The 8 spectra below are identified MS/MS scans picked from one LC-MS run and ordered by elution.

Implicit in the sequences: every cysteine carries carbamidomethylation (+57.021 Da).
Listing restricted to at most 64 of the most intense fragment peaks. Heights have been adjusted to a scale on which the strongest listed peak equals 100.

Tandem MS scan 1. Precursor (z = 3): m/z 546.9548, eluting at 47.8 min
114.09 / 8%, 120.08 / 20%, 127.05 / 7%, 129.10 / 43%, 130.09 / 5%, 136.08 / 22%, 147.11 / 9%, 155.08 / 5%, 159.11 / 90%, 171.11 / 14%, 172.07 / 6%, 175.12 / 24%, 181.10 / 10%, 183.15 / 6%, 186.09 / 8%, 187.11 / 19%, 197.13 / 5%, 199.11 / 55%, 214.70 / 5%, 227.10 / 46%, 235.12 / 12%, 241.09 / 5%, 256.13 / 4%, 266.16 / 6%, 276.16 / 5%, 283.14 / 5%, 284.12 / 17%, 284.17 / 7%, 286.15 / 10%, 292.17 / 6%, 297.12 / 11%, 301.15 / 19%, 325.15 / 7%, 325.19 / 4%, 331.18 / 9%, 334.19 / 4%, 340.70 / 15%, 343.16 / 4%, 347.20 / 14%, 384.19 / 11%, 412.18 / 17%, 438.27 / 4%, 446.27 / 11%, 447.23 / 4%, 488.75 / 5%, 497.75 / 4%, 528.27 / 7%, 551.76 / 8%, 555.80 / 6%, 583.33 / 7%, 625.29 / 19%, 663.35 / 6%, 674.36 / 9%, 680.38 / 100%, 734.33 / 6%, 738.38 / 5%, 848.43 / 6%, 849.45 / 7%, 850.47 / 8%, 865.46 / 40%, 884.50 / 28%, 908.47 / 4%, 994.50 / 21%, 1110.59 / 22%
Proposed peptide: SVSGPTPEPINLYHK, probability 0.99
Formula: C74H115N19O23 | Intensity explained: 31% | Source protein: Microtubule-associated protein futsch (DPMN_103399, A0A9D4H9P8) | Protein's organism: Dreissena polymorpha
Fragment annotation:
- y1-18, 129.10
- y1-17, 130.09
- imm(Y), 136.08
- y1, 147.11
- a2, 159.11
- b2, 187.11
- b3-18, 256.13
- y2-18, 266.16
- y2, 284.17
- internal-PIN, 325.19
- internal-SGPT, 343.16
- internal-PINL, 438.27
- y3, 447.23
- y9^2, 555.80
- y5, 674.36
- y7, 884.50
- y9, 1110.59

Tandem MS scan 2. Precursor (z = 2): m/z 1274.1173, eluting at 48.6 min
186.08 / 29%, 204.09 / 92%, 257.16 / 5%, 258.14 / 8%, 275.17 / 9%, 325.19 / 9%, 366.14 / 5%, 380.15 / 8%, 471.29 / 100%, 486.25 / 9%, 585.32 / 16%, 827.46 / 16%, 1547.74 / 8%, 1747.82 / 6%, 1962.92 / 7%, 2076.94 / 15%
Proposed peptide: LDKEVSQAESSDTCAVENIPVQK, probability 0.90
Formula: C105H175N29O42S | Intensity explained: 61% | Source protein: Uncharacterized protein (DPMN_145644, A0A9D4J1D9) | Protein's organism: Dreissena polymorpha
Fragment annotation:
- y2-18, 257.16
- y2-17, 258.14
- y2, 275.17
- internal-NIP, 325.19
- y4, 471.29
- b4, 486.25
- b5, 585.32
- y7, 827.46
- y14, 1547.74
- y16, 1747.82
- y18, 1962.92
- b19, 2076.94

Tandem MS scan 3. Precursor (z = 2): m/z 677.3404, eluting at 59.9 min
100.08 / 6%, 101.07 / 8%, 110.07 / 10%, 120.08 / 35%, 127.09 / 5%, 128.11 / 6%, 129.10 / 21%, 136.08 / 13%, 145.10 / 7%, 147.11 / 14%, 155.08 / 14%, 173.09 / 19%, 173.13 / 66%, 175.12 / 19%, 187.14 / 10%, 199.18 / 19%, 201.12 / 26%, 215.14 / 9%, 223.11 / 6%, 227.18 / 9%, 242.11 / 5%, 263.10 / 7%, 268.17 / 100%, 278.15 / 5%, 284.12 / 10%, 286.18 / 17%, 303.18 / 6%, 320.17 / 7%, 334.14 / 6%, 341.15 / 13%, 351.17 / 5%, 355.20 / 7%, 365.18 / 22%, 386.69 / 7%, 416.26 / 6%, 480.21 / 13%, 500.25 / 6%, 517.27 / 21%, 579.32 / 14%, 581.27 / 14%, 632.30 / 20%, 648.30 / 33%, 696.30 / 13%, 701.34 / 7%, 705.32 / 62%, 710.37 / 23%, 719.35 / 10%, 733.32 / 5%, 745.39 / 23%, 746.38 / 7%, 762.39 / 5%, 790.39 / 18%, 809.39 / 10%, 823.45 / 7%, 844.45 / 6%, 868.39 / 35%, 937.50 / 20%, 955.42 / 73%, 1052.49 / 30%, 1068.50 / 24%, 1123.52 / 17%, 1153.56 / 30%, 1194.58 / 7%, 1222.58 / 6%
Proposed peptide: ATLLSYGPADSMK, probability 0.99
Formula: C59H96N14O20S | Intensity explained: 57% | Source protein: galactosylceramidase (DPMN_165280, A0A9D4IUG5) | Protein's organism: Dreissena polymorpha
Fragment annotation:
- y1-18, 129.10
- imm(Y), 136.08
- a2, 145.10
- y1, 147.11
- b2-18, 155.08
- b2, 173.09
- internal-LS-28, 173.13
- internal-TL-28, 187.14
- internal-LL-28, 199.18
- internal-LS, 201.12
- internal-TL, 215.14
- internal-LL, 227.18
- b3-18, 268.17
- y2, 278.15
- internal-PAD, 284.12
- b3, 286.18
- internal-GPAD, 341.15
- y3, 365.18
- y4, 480.21
- y6, 648.30
- y7, 705.32
- y8, 868.39
- y9, 955.42
- y10, 1068.50
Further peaks fit a co-eluting peptide: RYPGGSTAFDAVIDGTTM(+15.99)R, 3+, precursor 677.66. Ions: y1 175.12, b2 320.17, y5 581.27, y6 696.30, b7 719.35, b8 790.39, b11 1123.52, b12 1222.58

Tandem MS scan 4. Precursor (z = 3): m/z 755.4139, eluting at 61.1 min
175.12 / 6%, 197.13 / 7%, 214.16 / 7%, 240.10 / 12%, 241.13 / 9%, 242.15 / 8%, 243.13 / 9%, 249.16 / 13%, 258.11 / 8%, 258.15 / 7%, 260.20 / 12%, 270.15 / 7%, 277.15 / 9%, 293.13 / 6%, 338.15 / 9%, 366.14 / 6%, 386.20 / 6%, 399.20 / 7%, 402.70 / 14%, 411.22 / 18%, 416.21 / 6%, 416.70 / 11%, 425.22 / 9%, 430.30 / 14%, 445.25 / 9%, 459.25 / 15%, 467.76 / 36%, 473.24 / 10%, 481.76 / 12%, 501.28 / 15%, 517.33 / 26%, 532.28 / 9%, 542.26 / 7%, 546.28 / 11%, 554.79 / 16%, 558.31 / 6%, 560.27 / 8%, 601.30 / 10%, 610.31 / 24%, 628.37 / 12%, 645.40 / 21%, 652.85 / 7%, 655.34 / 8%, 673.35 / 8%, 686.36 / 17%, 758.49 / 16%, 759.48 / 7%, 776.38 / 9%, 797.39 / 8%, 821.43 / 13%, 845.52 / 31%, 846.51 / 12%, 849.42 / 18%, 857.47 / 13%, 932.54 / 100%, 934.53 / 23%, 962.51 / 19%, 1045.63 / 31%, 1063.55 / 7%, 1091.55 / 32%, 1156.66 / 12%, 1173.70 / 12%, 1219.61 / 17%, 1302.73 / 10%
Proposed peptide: TRKDGQYLEQISSIQSGIIK, probability 0.99
Formula: C98H166N28O33 | Intensity explained: 66% | Source protein: Uncharacterized protein (DPMN_187041, A0A9D4I8P9) | Protein's organism: Dreissena polymorpha
Fragment annotation:
- internal-QI-28, 214.16
- internal-EQ-18, 240.10
- b2-17, 241.13
- internal-QI, 242.15
- internal-LE, 243.13
- internal-YL-28, 249.16
- internal-EQ, 258.11
- y2, 260.20
- internal-YL, 277.15
- internal-IQSG, 386.20
- b7-18^2, 416.21
- b7-17^2, 416.70
- b7^2, 425.22
- y4, 430.30
- b8-17^2, 473.24
- b8^2, 481.76
- b4, 501.28
- y5, 517.33
- b9^2, 546.28
- b5, 558.31
- b10-18^2, 601.30
- b10^2, 610.31
- y6-17, 628.37
- y6, 645.40
- b6, 686.36
- a7, 821.43
- y8, 845.52
- b7, 849.42
- y9, 932.54
- b8, 962.51
- y10, 1045.63
- b9, 1091.55
- y11-17, 1156.66
- y11, 1173.70
- b10, 1219.61
- y12, 1302.73

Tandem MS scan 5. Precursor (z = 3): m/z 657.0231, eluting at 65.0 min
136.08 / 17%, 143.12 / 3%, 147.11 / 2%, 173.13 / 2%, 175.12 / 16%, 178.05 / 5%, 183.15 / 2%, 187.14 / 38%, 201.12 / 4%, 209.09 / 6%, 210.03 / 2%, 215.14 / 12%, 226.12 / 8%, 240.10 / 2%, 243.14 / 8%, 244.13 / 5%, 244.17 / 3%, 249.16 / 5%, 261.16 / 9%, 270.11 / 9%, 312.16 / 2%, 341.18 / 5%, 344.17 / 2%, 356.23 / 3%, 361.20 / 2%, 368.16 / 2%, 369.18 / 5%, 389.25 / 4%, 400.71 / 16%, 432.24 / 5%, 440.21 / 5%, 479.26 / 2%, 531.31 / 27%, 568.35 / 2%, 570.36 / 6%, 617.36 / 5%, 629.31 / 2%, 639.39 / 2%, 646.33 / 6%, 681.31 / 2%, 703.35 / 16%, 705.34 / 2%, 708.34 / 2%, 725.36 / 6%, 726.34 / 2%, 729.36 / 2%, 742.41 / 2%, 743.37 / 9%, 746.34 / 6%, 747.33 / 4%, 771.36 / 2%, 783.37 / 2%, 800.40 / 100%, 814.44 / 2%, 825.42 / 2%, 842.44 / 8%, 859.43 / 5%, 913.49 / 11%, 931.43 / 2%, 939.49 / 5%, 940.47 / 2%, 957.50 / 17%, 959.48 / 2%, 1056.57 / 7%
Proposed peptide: TINKLGDTNVLPGDVAWR, probability 0.99
Formula: C87H141N25O27 | Intensity explained: 68% | Source protein: Alanine--tRNA ligase (DPMN_169393, A0A9D4DV47) | Protein's organism: Dreissena polymorpha
Fragment annotation:
- y1, 175.12
- a2, 187.14
- b2, 215.14
- internal-NK, 243.14
- internal-PGD, 270.11
- b3-17, 312.16
- y2-17, 344.17
- internal-INK, 356.23
- y2, 361.20
- internal-PGDV, 369.18
- y7^2, 400.71
- y3, 432.24
- internal-PGDVA, 440.21
- b9^2, 479.26
- y4, 531.31
- b5, 570.36
- y5, 646.33
- y6, 703.35
- b7, 742.41
- y7-17, 783.37
- y7, 800.40
- y8, 913.49
- b9-18, 939.49
- b9-17, 940.47
- b9, 957.50
- b10, 1056.57

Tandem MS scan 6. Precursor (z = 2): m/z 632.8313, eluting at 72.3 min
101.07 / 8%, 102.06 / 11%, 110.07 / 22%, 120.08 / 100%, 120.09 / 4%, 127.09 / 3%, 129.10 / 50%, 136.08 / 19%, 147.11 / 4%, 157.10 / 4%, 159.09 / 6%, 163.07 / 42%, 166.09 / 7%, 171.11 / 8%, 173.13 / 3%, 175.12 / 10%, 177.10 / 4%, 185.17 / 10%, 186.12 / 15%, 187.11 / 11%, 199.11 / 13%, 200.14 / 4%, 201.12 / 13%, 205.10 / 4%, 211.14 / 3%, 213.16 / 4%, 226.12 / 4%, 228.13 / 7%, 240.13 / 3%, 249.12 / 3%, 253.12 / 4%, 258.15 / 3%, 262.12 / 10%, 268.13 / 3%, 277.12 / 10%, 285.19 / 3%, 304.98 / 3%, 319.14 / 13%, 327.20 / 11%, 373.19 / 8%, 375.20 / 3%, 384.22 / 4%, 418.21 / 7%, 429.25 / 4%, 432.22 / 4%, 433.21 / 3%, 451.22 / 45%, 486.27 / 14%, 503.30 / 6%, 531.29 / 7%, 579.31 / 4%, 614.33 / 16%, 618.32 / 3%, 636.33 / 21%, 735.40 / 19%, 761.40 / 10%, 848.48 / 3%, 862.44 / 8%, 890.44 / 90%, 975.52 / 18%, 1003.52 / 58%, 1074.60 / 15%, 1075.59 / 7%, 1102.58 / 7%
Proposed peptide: SGDRVVFELVSG, probability 0.90
Formula: C55H89N15O19 | Intensity explained: 43% | Source protein: Transcobalamin-like C-terminal domain-containing protein (DPMN_089119, A0A9D4QXX1) | Protein's organism: Dreissena polymorpha
Fragment annotation:
- imm(E), 102.06
- imm(F), 120.08
- y2, 163.07
- b6, 614.33
- b7, 761.40
- a8, 862.44
- b8, 890.44
- a9, 975.52
- b9, 1003.52
- b10, 1102.58

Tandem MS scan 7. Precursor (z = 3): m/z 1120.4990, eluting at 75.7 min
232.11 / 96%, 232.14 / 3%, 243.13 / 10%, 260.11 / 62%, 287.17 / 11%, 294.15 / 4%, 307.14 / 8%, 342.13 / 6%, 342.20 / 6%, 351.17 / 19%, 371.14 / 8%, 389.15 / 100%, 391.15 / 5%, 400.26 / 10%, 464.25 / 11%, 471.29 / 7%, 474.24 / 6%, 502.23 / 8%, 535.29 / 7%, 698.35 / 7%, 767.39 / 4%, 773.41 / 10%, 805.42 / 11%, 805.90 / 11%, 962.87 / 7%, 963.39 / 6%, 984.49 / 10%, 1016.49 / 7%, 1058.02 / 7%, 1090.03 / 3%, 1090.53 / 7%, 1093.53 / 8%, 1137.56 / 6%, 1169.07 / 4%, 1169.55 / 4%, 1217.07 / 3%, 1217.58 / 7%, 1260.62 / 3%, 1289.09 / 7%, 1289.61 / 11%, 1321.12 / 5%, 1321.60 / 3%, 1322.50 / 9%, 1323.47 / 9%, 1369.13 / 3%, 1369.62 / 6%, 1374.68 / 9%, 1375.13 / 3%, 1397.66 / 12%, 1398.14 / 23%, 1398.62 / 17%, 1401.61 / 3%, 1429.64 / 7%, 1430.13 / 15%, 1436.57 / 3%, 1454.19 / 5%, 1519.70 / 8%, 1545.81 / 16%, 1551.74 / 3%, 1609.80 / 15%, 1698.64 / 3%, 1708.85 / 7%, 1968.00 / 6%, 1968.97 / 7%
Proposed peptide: CVEIGCGSCSAFGTTYPGERPFEVYALGM(+15.99)K, probability 0.90
Formula: C145H219N37O47S4 | Intensity explained: 62% | Source protein: Uncharacterized protein (DPMN_031324, A0A9D4RH80) | Protein's organism: Dreissena polymorpha
Fragment annotation:
- a2, 232.11
- internal-EI, 243.13
- b2, 260.11
- y3-64, 287.17
- y2, 294.15
- internal-VEI, 342.20
- y3, 351.17
- b3-18, 371.14
- b3, 389.15
- y4-64, 400.26
- y4, 464.25
- y5-64, 471.29
- a4, 474.24
- b4, 502.23
- y5, 535.29
- y6, 698.35
- y18-64^2, 984.49
- y18^2, 1016.49
- y19^2, 1090.03
- y21^2, 1169.07
- y24^2, 1321.12
- y26^2, 1429.64
- y26^2+i, 1430.13
- y14-64, 1545.81
- y14, 1609.80

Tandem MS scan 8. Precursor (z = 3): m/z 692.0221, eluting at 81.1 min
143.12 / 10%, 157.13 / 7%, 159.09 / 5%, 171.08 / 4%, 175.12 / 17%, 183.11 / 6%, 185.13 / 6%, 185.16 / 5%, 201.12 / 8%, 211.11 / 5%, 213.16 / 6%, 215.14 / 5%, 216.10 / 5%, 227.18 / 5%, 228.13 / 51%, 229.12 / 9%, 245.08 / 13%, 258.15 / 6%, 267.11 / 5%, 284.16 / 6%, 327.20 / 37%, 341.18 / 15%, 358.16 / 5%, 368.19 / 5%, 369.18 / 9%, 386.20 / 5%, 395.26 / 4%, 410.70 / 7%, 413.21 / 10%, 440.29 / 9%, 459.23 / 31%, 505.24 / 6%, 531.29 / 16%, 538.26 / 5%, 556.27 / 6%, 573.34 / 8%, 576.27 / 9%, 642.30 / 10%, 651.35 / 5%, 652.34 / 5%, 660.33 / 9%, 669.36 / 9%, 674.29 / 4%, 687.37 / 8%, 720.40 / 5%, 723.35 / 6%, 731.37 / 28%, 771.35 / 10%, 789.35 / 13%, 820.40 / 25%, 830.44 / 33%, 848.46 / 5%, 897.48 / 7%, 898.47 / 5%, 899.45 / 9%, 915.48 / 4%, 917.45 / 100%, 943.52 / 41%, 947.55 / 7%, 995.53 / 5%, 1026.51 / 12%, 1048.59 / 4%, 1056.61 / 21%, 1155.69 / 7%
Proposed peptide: QSGISTLLDEIPPFYHEK, probability 0.99
Formula: C95H144N22O30 | Intensity explained: 41% | Source protein: Fibrinogen C-terminal domain-containing protein (DPMN_051349, A0A9D4CHP6) | Protein's organism: Dreissena polymorpha
Fragment annotation:
- b2, 216.10
- y2-18, 258.15
- internal-LDE, 358.16
- b4-18, 368.19
- b4-17, 369.18
- b4, 386.20
- y6^2, 410.70
- y3, 413.21
- y7^2, 459.23
- internal-PPFY, 505.24
- b6-18, 556.27
- y4, 576.27
- internal-PPFYH, 642.30
- b7-18, 669.36
- internal-PFYHE, 674.29
- b7, 687.37
- y5, 723.35
- internal-PPFYHE, 771.35
- y6, 820.40
- b9-18, 897.48
- b9-17, 898.47
- y7-18, 899.45
- b9, 915.48
- y7, 917.45
- b10-18, 1026.51
Further peaks fit a co-eluting peptide: LNVILVAEGAIDR, 2+, precursor 691.90. Ions: y1 175.12, b2 228.13, b3 327.20, b4 440.29, y5 531.29, y6 660.33, y7 731.37, y8 830.44, y9 943.52, y10 1056.61

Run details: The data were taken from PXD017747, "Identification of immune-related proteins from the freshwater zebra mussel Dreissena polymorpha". Sample source (organism): Dreissena polymorpha. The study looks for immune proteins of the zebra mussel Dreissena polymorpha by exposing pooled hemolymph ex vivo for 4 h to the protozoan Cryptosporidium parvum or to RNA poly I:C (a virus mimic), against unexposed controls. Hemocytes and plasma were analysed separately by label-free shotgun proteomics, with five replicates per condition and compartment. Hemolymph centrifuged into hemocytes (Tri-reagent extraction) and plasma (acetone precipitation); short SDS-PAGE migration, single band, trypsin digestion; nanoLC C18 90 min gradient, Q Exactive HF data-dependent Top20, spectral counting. enzyme=trypsin. Acquisition was done on Q Exactive HF.